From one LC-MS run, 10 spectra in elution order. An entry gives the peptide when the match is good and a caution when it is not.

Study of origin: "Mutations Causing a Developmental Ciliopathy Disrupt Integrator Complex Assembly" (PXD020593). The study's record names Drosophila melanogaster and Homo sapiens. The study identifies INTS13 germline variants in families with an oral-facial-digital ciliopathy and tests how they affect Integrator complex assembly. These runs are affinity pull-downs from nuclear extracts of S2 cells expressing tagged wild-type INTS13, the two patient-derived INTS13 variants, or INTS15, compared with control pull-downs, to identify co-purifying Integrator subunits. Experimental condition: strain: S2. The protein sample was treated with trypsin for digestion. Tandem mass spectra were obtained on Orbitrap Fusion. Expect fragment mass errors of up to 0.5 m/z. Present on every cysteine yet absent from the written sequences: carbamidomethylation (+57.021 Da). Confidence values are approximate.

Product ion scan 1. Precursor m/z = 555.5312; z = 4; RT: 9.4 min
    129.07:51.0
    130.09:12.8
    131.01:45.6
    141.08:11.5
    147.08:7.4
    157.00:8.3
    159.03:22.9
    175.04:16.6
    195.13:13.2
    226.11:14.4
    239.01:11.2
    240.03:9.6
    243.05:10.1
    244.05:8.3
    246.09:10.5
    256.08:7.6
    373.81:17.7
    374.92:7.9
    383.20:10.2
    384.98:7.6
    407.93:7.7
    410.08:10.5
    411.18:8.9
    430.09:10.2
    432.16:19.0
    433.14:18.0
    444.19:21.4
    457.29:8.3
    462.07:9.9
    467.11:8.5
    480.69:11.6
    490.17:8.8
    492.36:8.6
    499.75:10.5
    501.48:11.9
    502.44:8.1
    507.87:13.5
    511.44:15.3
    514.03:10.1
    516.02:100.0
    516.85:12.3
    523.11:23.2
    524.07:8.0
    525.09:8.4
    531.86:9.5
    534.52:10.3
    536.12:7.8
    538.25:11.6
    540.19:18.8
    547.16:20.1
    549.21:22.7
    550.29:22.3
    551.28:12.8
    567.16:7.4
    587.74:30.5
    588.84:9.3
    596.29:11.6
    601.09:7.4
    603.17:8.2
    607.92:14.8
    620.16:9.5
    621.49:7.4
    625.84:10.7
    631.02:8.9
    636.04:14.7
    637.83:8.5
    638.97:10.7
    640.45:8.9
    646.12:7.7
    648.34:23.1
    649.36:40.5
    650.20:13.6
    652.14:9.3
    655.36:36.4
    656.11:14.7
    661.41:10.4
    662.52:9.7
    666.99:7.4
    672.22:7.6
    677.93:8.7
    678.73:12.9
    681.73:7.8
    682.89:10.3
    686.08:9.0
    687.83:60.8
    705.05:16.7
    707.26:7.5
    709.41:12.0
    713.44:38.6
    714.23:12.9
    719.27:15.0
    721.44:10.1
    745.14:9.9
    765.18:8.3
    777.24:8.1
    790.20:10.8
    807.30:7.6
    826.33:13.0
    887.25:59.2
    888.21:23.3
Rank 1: SAPPSQPKEPANKPAATN(deam)GEAR
ID confidence: 95%
Monoisotopic mass: 2218.0978 Da
Protein's organism: Drosophila melanogaster
Annotation:
y1 +R	175.04
y2 +A	246.09
y4 +GE	432.16
y5 +N(deam)	547.16
y7 +AT	719.27
y9 +PA	887.25
y12(2+) +ANK	601.09
y13(2+) +P	649.36
y16(2+) +PKE	826.33
y19(3+) +PSQ	655.36
y20(3+) +P	687.83
b2 +SA	159.03
b3 +P	256.08
b13(2+)	666.99
a2	131.01
y9 13C	888.21

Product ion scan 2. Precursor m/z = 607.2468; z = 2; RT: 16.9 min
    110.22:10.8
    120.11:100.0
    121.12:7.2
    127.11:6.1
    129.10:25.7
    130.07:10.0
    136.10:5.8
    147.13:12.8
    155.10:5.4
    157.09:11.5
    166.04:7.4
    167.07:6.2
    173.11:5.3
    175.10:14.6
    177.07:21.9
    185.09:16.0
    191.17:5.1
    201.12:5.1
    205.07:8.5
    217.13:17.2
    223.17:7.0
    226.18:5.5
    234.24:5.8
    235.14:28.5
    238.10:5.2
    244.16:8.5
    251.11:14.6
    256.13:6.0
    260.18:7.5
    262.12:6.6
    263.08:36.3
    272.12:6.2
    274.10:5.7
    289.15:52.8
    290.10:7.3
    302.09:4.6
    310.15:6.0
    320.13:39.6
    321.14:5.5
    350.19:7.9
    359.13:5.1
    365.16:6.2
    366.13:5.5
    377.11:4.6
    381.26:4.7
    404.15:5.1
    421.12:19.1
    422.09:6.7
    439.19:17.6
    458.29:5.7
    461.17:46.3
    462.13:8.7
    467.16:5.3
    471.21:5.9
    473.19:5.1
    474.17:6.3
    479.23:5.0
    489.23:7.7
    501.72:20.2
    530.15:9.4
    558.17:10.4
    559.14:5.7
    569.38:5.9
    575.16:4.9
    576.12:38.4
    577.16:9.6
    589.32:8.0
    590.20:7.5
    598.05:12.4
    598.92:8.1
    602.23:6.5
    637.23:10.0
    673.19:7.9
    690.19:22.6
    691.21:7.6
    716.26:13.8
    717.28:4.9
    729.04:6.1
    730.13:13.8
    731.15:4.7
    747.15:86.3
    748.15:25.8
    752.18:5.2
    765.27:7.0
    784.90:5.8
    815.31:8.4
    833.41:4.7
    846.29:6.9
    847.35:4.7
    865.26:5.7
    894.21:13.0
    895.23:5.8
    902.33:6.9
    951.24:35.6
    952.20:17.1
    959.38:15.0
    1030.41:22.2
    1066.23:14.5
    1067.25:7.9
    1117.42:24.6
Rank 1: FDGFGNN(deam)GDNR
ID confidence: 98%
Monoisotopic mass: 1212.4796 Da
Protein's organism: Drosophila melanogaster
Annotation:
y1 +R	175.10
y2 +N	289.15
y3 +D	404.15
y4 +G	461.17
y5 +N(deam)	576.12
y6 +N	690.19
y7 +G	747.15
y8 +F	894.21
y9 +G	951.24
y10 +D	1066.23
b2 +FD	263.08
b3 +G	320.13
b4 +F	467.16
y1-H2O	157.09
y2-NH3	272.12
y5-H2O	558.17
y6-NH3	673.19
y7-NH3	730.13
b3-H2O	302.09
a2	235.14
a4	439.19
prec-H2O(2+)	598.05
y4 13C	462.13
y5 13C	577.16
y6 13C	691.21
y7-NH3 13C	731.15
y7 13C	748.15
y8 13C	895.23
y9 13C	952.20
y10 13C	1067.25

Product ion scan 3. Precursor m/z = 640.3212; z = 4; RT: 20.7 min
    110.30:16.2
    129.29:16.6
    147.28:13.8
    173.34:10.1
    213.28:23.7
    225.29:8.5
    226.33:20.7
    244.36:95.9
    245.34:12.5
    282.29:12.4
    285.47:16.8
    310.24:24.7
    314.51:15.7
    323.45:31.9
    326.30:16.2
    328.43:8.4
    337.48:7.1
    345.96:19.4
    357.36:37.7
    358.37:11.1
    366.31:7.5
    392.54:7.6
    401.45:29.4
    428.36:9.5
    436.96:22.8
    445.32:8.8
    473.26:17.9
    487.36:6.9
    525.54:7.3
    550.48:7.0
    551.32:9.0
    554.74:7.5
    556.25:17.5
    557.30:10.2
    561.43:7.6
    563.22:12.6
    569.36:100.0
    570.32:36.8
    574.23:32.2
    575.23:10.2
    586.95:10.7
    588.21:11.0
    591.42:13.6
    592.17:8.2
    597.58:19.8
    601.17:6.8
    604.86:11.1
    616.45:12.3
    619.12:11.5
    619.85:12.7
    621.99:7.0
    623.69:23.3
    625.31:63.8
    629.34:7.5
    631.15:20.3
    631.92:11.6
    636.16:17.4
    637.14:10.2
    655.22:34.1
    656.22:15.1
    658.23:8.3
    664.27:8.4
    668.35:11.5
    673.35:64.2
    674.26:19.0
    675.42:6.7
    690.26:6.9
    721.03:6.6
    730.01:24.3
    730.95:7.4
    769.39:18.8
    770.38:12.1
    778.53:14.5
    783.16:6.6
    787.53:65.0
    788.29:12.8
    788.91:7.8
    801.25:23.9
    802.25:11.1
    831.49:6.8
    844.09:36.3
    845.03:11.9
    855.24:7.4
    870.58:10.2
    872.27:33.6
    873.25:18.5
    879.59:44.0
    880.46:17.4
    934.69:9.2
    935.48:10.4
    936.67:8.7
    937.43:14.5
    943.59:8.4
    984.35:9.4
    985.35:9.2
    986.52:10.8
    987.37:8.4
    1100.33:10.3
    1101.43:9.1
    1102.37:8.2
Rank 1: N(deam)GHYTVQALDLHSHSQTVPDLPK
ID confidence: 90%
Monoisotopic mass: 2557.2561 Da
Protein's organism: Drosophila melanogaster
Annotation:
y1 +K	147.28
y2 +P	244.36
y3 +L	357.36
y5 +PD	569.36
y6 +V	668.35
y7 +T	769.39
y10(2+) +HSQ	561.43
y11(2+) +S	604.86
y13(2+) +LH	730.01
y14(2+) +D	787.53
y15(2+) +L	844.09
y16(2+) +A	879.59
y17(2+) +Q	943.59
b3 +N(deam)GH	310.24
b4 +Y	473.26
b5 +T	574.23
b6(2+) +V	337.48
b7 +Q	801.25
b7(2+)	401.45
b8 +A	872.27
b8(2+)	436.96
b15(2+)	831.49
b15(3+)	554.74
y13-H2O(2+)	721.03
b5-H2O	556.25
b6-H2O	655.22
b6 or y12(2+)	673.35
prec-H2O(4+)	636.16
Imm-H	110.30
y3 13C	358.37
y5 13C	570.32
b5 13C	575.23
b6-H2O 13C	656.22
y7 13C	770.38
b7 13C	802.25
b8 13C	873.25

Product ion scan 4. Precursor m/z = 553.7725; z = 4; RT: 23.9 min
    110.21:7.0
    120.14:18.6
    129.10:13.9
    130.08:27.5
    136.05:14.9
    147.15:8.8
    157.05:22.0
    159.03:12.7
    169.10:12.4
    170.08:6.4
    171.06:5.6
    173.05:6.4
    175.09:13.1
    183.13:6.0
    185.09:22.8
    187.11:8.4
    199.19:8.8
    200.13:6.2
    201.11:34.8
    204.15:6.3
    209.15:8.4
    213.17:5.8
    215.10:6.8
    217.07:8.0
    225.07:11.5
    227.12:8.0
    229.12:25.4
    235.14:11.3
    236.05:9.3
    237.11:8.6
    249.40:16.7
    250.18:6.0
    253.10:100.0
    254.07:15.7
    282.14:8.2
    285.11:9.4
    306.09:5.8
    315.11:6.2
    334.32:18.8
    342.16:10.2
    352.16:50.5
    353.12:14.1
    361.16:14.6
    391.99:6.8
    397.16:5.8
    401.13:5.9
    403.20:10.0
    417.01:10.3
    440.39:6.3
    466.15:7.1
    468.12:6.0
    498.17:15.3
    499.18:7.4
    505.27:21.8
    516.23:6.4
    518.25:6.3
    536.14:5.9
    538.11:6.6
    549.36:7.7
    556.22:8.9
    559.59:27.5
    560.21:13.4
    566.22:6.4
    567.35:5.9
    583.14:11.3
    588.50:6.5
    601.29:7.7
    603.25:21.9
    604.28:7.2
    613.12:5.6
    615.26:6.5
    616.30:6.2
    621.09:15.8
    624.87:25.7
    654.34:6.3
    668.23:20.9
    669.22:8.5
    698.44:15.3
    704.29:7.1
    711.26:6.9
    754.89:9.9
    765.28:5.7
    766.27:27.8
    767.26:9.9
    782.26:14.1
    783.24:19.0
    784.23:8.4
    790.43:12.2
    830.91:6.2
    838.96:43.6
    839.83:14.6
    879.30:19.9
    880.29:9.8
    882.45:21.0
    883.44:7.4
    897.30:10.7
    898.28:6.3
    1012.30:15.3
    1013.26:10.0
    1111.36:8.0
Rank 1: DHVPSPALFHVDNN(deam)GLHWR
ID confidence: 85%
Lower-ranked matches: DHVPSPALFHVDN(deam)NGLHWR 10%
Monoisotopic mass: 2211.0610 Da
Protein's organism: Drosophila melanogaster
Annotation under the best match:
y1 +R	175.09
y2 +W	361.16
y3 +H	498.17
y4(2+) +L	306.09
y5 +G	668.23
y6 +N(deam)	783.24
y7 +N	897.30
y8 +D	1012.30
y9 +V	1111.36
y9(2+)	556.22
y10(2+) +H	624.87
y10(3+)	417.01
y11(2+) +F	698.44
y12(2+) +L	754.89
y13(2+) +A	790.43
y14(2+) +P	838.96
y15(2+) +S	882.45
y16(3+) +P	621.09
b2 +DH	253.10
b3 +V	352.16
b5 +PS	536.14
b7 +PA	704.29
y1-H2O	157.05
y6-H2O	765.28
y6-NH3	766.27
y7-H2O	879.30
a2 or b4(2+)	225.07
Imm-F	120.14
Imm-W	159.03
b3 13C	353.12
y5 13C	669.22
y6-NH3 13C	767.26
y6 13C	784.23
y7-H2O 13C	880.29
y7 13C	898.28
y8 13C	1013.26

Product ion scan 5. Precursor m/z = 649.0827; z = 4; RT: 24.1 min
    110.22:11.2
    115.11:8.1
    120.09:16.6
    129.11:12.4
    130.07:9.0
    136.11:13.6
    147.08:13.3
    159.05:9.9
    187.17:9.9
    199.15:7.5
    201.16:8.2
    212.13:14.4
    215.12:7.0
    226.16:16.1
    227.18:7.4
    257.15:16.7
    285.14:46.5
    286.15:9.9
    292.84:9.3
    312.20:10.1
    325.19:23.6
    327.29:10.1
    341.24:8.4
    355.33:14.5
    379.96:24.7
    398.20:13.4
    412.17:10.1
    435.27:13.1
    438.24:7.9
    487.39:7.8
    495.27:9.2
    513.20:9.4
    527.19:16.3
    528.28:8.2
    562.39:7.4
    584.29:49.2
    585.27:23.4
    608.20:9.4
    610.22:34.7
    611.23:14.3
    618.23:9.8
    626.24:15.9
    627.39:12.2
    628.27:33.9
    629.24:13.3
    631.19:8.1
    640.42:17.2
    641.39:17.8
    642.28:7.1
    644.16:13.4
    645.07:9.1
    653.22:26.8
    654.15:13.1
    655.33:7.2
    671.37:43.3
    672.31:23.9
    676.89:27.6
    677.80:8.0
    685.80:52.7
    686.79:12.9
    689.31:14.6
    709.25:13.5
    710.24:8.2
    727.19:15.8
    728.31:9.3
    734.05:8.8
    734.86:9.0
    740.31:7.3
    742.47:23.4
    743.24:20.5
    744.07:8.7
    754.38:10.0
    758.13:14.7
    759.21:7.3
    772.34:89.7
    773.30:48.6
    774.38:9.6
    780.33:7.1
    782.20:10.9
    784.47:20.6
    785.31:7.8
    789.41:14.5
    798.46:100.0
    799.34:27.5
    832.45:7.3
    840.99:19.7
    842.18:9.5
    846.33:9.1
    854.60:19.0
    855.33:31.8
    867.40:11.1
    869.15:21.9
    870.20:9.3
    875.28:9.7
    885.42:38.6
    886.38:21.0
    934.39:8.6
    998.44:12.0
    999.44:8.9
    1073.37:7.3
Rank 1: HFIETVSN(deam)GHSCPQLLTSPNLIK
ID confidence: 95%
Monoisotopic mass: 2592.3006 Da
Protein's organism: Drosophila melanogaster
Annotation:
y1 +K	147.08
y4 +NLI	487.39
y5 +P	584.29
y6 +S	671.37
y7 +T	772.34
y8 +L	885.42
y9 +L	998.44
y17(2+)	934.39
b2 +HF	285.14
b3 +I	398.20
b4 +E	527.19
b5 +T	628.27
b10(2+)	562.39
b12(2+) +SC	685.80
b14(2+) +PQ	798.46
b15(2+) +L	855.33
y7-H2O	754.38
b5-H2O	610.22
Imm-F	120.09
y5 13C	585.27
b5-H2O 13C	611.23
b5 13C	629.24
y6 13C	672.31
y7 13C	773.30
y8 13C	886.38
y9 13C	999.44

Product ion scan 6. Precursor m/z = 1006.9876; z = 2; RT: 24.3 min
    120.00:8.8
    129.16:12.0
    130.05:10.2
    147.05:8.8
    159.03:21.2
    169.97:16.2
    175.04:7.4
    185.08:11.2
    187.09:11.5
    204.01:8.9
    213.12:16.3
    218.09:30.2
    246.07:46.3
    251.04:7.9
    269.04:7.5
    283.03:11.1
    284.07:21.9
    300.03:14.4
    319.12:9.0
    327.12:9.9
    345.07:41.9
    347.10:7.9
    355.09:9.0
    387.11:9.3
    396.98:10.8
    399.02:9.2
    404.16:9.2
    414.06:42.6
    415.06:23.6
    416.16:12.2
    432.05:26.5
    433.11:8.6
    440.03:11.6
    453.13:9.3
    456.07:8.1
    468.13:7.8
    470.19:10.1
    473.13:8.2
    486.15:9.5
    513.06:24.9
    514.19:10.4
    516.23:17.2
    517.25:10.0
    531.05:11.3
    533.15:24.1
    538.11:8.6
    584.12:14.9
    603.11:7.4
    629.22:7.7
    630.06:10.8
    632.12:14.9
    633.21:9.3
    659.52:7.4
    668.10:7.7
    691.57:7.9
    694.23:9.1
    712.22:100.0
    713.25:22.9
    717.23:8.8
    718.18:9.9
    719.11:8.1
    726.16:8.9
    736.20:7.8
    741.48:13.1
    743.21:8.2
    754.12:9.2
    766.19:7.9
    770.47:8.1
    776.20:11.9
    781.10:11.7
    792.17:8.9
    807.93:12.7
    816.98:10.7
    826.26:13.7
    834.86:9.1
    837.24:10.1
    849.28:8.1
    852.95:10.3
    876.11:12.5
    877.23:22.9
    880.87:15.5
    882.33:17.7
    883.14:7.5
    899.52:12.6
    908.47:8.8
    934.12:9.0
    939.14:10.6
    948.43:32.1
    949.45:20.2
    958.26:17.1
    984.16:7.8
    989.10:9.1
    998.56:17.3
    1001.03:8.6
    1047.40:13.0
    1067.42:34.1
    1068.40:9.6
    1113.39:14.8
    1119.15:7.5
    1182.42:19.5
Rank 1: NMVSVWNN(deam)GQGIPVTMHK
ID confidence: 90%
Monoisotopic mass: 2011.9608 Da
Protein's organism: Drosophila melanogaster
Annotation:
y1 +K	147.05
y2 +H	284.07
y4 +TM	516.23
y6 +PV	712.22
y8 +GI	882.33
y10 +GQ	1067.42
y11 +N(deam)	1182.42
y15(2+)	834.86
b2 +NM	246.07
b3 +V	345.07
b4 +S	432.05
b5 +V	531.05
b6 +W	717.23
y6-H2O	694.23
b4-H2O	414.06
b5-H2O	513.06
b10-H2O	1113.39
a2	218.09
a4	404.16
y3 or b4-NH3	415.06
Imm-W	159.03
b4 13C	433.11
y6 13C	713.25
y8 13C	883.14
y10 13C	1068.40

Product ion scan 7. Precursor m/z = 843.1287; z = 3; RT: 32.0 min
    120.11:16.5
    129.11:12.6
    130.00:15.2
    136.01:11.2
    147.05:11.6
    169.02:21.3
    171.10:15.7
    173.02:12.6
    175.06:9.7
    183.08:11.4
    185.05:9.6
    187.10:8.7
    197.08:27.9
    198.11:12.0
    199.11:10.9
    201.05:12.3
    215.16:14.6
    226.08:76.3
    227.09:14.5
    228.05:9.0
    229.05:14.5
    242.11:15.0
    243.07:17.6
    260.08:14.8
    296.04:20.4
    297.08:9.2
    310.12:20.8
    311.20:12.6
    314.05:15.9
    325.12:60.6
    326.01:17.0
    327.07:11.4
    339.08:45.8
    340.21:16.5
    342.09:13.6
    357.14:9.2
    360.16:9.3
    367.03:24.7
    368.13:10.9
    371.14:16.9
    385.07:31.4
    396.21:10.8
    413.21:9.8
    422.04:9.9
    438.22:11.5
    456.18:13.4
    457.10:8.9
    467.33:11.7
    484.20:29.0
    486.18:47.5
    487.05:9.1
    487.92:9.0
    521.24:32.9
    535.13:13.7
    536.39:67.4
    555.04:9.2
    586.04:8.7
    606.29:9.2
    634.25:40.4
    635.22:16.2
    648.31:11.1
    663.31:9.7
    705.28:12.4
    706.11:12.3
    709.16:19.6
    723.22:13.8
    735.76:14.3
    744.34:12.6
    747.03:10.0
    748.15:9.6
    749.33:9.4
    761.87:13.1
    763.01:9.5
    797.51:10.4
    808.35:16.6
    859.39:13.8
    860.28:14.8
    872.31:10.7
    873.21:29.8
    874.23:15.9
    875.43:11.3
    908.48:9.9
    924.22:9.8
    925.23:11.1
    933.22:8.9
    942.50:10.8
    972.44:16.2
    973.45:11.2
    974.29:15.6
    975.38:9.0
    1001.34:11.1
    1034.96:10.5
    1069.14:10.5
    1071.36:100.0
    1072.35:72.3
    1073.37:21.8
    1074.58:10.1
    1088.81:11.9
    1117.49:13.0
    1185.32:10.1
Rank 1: ELAAVPVQPVLPQIPTEEEPEIK selected as M+1
ID confidence: 99%
Monoisotopic mass: 2525.3629 Da
Annotation:
y1 +K	147.05
y2 +I	260.08
y4 +PE	486.18
y6 +EE	744.34
y8 +TE	974.29
y9 +P	1071.36
y9(2+)	536.39
y12(2+) +PQI	705.28
y13(2+) +L	761.87
b2 +EL	243.07
b3 +A	314.05
b4 +A	385.07
b5 +V	484.20
b8 +PVQ	808.35
b11 +PVL	1117.49
y1-NH3	130.00
y2-H2O	242.11
y3-H2O	371.14
b3-H2O	296.04
a4	357.14
a5	456.18
y4 13C	487.05
y8 13C	975.38
y9 13C	1072.35

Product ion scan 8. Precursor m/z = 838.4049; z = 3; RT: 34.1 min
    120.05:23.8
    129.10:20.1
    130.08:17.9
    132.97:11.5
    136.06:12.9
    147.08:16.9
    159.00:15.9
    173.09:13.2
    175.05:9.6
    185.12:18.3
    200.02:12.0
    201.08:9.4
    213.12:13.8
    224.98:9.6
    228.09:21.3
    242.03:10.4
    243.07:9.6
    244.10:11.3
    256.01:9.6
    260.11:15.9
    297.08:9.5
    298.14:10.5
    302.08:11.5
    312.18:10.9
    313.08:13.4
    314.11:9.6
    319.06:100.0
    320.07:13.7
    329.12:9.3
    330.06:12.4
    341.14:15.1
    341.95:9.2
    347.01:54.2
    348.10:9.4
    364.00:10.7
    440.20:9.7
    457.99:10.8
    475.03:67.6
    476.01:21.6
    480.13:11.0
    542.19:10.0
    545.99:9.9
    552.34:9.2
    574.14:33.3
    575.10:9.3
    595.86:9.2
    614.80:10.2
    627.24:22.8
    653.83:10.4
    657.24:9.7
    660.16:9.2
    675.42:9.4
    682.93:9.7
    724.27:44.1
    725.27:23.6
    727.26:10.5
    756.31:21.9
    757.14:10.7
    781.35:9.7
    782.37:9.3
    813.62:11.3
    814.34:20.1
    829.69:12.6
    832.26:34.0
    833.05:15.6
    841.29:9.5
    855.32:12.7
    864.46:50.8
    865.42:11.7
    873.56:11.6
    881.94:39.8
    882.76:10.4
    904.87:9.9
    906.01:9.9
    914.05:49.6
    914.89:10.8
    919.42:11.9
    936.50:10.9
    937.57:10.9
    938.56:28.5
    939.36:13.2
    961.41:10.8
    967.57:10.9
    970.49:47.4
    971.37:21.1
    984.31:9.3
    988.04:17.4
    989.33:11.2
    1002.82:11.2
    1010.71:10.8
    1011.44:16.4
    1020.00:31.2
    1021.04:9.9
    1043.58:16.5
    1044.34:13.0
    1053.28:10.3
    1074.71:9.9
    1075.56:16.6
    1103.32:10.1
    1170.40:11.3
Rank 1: CWQVIVTN(deam)GM(ox)HGFELPFGYLK
ID confidence: 95%
Monoisotopic mass: 2512.1919 Da
Protein's organism: Drosophila melanogaster
Annotation:
y1 +K	147.08
y2 +L	260.11
y4 +GY	480.13
y5 +F	627.24
y6 +P	724.27
y13(2+)	756.31
y15(2+) +TN(deam)	864.46
y16(2+) +V	914.05
y17(2+) +I	970.49
y18(2+) +V	1020.00
b2 +CW	347.01
b3 +Q	475.03
b4 +V	574.14
a1	132.97
a2	319.06
prec-H2O(3+)	832.26
Imm-F	120.05
Imm-Y	136.06
Imm-W	159.00
b3 13C	476.01
b4 13C	575.10
y6 13C	725.27

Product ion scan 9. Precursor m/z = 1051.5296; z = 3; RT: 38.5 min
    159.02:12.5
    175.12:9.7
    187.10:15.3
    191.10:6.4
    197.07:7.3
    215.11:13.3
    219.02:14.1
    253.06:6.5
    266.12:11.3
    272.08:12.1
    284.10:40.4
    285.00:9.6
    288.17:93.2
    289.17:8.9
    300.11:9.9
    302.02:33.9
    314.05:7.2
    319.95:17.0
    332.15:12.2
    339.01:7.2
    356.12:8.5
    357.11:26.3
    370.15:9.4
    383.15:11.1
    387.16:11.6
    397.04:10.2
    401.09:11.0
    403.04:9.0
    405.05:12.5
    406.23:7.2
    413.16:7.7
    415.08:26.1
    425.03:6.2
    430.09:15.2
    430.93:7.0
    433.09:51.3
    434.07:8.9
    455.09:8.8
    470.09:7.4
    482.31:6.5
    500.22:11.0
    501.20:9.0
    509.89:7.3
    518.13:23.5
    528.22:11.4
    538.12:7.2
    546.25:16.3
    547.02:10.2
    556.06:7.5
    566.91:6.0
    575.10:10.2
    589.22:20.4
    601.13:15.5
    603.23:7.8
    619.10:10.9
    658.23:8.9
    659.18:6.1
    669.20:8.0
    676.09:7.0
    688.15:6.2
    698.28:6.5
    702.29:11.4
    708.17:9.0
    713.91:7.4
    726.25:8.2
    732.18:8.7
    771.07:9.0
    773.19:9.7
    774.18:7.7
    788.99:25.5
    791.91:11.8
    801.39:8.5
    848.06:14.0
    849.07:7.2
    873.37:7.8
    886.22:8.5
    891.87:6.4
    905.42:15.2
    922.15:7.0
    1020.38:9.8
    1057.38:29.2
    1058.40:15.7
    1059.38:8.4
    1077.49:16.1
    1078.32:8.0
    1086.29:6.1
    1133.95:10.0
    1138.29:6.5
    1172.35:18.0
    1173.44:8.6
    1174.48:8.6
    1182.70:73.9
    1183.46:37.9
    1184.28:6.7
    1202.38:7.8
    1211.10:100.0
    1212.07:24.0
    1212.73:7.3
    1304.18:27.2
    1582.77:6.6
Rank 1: ITSMLWGPLDETIITGHDN(deam)GNIAIWDIR
ID confidence: 80%
Lower-ranked matches: ITSMLWGPLDETIITGHDNGN(deam)IAIWDIR 20%
Protein's organism: Drosophila melanogaster
Annotation under the best match:
y1 +R	175.12
y2 +I	288.17
y3 +D	403.04
y4 +W	589.22
y5 +I	702.29
y6 +A	773.19
y6(2+)	387.16
y9 +GNI	1057.38
y10 +N(deam)	1172.35
y14	1582.77
y14(2+)	791.91
y16(2+) +II	905.42
y18(2+) +ET	1020.38
y21(2+) +PLD	1182.70
y22(2+) +G	1211.10
y23(2+) +W	1304.18
b2 +IT	215.11
b3 +S	302.02
b4 +M	433.09
b5 +L	546.25
b6 +W	732.18
b2-H2O	197.07
b3-H2O	284.10
b4-H2O	415.08
a2	187.10
a4	405.05
a5	518.13
b5-H2O or y14(3+)	528.22
b8 or y7	886.22
y19(2+) or b20(2+)	1077.49
y20(2+) or b21(2+)	1133.95
Imm-W	159.02
b4 13C	434.07
y9 13C	1058.40
y10 13C	1173.44

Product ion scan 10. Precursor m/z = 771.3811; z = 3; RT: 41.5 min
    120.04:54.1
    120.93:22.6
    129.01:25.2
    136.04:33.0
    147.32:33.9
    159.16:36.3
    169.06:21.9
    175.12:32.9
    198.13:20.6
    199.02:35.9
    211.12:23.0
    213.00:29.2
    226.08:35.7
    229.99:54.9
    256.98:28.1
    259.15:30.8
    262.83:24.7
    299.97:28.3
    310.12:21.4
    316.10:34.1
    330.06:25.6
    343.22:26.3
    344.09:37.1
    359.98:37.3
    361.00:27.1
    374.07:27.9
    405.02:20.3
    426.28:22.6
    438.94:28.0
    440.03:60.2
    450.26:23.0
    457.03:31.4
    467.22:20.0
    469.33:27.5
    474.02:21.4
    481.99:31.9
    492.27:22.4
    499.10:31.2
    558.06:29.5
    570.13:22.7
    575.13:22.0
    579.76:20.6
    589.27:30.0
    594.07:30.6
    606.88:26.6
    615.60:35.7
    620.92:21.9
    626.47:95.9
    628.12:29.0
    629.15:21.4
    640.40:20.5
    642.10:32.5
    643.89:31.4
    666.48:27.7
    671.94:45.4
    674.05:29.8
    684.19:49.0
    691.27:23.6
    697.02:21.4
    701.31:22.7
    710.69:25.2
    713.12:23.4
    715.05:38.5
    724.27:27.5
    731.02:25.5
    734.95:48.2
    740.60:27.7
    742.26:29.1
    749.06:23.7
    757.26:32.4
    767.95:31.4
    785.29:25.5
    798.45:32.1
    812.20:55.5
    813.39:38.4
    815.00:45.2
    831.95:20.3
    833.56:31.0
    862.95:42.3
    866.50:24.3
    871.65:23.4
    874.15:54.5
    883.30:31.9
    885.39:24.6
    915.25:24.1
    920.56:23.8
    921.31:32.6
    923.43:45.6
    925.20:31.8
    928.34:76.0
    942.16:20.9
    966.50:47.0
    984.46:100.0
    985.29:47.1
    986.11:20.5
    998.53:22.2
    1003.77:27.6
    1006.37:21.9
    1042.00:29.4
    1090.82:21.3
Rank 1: N(deam)NNIIDMVQDAVTAALSHTGAR
ID confidence: 70%
Lower-ranked matches: NN(deam)NIIDMVQDAVTAALSHTGAR 30%
Annotation under the best match:
y1 +R	175.12
y6	628.12
y8 +AL	812.20
y9 +A	883.30
y10 +T	984.46
y15(2+)	749.06
y18(2+) +IDM	928.34
y20(2+) +NI	1042.00
b2 +N(deam)N	229.99
b3 +N	344.09
b4 +I	457.03
b5 +I	570.13
b8 +DMV	915.25
b11(2+) +QDA	615.60
y7-NH3	724.27
b2-NH3	213.00
a3	316.10
y10 13C	985.29